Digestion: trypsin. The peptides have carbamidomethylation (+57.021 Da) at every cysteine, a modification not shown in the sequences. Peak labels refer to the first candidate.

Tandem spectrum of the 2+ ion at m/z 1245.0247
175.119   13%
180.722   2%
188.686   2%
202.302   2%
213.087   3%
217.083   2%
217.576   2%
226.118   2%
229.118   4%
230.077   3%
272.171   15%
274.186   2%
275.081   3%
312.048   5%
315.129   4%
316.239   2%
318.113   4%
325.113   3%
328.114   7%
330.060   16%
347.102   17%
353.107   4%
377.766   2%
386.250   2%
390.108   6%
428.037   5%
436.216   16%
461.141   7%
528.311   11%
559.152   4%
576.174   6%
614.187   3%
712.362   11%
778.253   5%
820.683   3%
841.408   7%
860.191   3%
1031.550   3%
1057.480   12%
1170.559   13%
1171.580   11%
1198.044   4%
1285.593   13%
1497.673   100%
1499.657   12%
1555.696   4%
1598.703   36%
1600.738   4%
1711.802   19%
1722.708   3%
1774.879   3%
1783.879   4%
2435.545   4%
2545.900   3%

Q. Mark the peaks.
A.
175.119 y1+ +R
436.216 y4+ +SSS
712.362 y6+ +YI
841.408 y7+ +E
1057.480 y9+ +SE
1170.559 y10+ +I
1285.593 y11+ +D
1497.673 y13+ +PD
1711.802 y15+ +LT
230.077 b2+ +DN
390.108 b3+ +C
461.141 b4+ +A
576.174 b5+ +D
778.253 b7+ +MA
213.087 int PD
217.083 int SE
229.118 int DI
275.081 int NC
318.113 int ADM
328.114 int PDD
347.102 int CAD

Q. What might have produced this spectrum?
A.
1. DNCADMALTPDDISEEYISSSR (confident)

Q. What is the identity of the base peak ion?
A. m/z 1497.673 is due to y13+, that is, the last 13 residues (PDDISEEYISSSR), charge 1+.

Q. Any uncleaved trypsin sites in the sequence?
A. No site was missed.